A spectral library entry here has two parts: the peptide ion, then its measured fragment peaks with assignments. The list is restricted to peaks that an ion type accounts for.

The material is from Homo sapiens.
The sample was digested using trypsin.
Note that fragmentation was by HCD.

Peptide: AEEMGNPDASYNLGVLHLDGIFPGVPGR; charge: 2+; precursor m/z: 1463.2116
#1 175.117/6.1 <y1>
#2 232.140/6.2 <y2>
#3 329.191/99.3 <y3>
#4 330.128/8.3 <b3>
#5 582.333/97.0 <y6>
#6 729.400/45.9 <y7>
#7 899.507/100.0 <y9>
#8 1014.525/33.7 <y10>
#9 1041.564/10.2 <y20^2>
#10 1042.057/15.2 <y20^2 13C>
#11 1127.621/12.5 <y11>
#12 1147.599/41.9 <y22^2>
#13 1264.674/29.1 <y12>
#14 1363.157/14.2 <y26^2>
#15 1377.765/28.6 <y13>
#16 1378.757/29.5 <y13 13C>
#17 1454.694/31.0 <precursor-NH3^2>
#18 1533.843/30.6 <y15>
#19 2011.070/15.6 <y19>
#20 2026.884/13.1 <b19>
ID confidence: 99%